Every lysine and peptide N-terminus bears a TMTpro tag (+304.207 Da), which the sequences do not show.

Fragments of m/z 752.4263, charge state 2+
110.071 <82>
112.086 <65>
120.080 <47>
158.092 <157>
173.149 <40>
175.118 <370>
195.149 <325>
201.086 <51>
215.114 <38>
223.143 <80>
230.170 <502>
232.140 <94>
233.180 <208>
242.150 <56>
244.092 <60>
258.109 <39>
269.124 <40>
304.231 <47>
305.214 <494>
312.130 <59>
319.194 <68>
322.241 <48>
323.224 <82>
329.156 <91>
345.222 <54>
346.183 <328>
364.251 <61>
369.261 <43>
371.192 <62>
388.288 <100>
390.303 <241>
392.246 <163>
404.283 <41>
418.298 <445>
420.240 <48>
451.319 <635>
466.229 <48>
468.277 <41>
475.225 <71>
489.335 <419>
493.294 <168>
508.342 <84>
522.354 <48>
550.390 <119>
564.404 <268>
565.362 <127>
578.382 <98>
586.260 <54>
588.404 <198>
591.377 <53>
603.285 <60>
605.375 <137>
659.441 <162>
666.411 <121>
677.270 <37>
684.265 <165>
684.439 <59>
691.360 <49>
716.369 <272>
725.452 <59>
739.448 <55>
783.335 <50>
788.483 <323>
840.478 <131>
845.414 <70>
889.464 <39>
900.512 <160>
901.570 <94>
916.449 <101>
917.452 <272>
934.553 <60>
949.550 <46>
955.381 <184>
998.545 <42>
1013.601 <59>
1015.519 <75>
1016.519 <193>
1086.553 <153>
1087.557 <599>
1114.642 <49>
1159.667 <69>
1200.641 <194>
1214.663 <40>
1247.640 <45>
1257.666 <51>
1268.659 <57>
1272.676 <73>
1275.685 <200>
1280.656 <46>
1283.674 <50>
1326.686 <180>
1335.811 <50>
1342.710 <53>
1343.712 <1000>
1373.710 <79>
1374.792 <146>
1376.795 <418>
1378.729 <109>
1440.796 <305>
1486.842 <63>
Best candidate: LAVAELQENGR
Estimated probability: 0.99
Other contenders: nothing close
PTMs: only the fixed ones
Share of listed intensity explained: 31%
Bond coverage: 10 of 10
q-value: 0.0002
Taxon: Mus musculus
Precursor neutral mass: 1502.838 Da
Peak identities: [(112.09, "immonium R-17"), (158.09, "y1-17"), (175.12, "y1"), (215.11, "y2-17"), (232.14, "y2"), (242.15, "AVA internal"), (305.21, "whole tag"), (329.16, "y3-17"), (346.18, "y3"), (371.19, "ELQ internal"), (390.30, "a1"), (418.30, "b1"), (475.23, "y4"), (489.34, "b2"), (586.26, "y5-17"), (588.40, "b3"), (603.29, "y5"), (659.44, "b4"), (716.37, "y6"), (788.48, "b5"), (845.41, "y7"), (901.57, "b6"), (916.45, "y8"), (1015.52, "y9"), (1086.55, "y10")]

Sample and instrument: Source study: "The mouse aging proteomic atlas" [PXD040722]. Sample: Mus musculus. Experimental condition: strain: C57BL/6J; genotype: wild type; mixed in run: ages 6, 15, 24 and 30 months. Proteolysis: trypsin. Instrument = Orbitrap Fusion Lumos.